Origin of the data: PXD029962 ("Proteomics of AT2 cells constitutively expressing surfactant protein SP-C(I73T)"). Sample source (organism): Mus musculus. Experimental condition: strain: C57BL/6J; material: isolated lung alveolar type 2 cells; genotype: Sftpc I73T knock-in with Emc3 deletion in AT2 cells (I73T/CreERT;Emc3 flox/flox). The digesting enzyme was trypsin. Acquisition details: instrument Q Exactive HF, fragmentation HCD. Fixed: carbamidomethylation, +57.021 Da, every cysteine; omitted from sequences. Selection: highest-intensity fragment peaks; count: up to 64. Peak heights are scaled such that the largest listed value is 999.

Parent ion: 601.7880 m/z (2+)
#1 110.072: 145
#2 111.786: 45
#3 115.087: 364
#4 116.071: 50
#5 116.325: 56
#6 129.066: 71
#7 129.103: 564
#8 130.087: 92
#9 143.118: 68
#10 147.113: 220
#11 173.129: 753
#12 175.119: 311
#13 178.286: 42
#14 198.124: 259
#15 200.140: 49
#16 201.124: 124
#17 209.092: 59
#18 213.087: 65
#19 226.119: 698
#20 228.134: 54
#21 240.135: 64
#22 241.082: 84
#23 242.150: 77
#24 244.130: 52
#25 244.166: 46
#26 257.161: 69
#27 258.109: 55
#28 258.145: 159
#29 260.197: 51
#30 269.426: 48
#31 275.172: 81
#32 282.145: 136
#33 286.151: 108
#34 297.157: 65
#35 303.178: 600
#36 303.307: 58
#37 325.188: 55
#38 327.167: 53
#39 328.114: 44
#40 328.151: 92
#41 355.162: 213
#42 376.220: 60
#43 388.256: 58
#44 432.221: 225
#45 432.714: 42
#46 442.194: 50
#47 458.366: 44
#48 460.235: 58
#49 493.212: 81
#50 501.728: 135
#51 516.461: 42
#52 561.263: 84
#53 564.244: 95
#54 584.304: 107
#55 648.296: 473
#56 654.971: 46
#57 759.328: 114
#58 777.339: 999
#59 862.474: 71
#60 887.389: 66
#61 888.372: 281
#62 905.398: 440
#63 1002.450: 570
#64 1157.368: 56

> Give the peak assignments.
175.119	y1 +R
303.178	y2 +Q
432.221	y3 +E
561.263	y4 +E
648.296	y5 +S
777.339	y6 +E
905.398	y7 +Q
1002.450	y8 +P
501.728	y8 2+
201.124	b2 +SL
286.151	y2-NH3
759.328	y6-H2O
887.389	y7-H2O
888.372	y7-NH3
493.212	y8-NH3 2+
173.129	a2
198.124	internal PQ-CO
226.119	internal PQ
258.109	internal QE
355.162	internal PQE
442.194	internal PQES

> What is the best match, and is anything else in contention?
SLPQESEEQR
Confidence: almost certain
Competing matches: nothing close

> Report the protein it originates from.
DDRGK domain-containing protein 1 (Ddrgk1, Q80WW9), residues 51 to 60.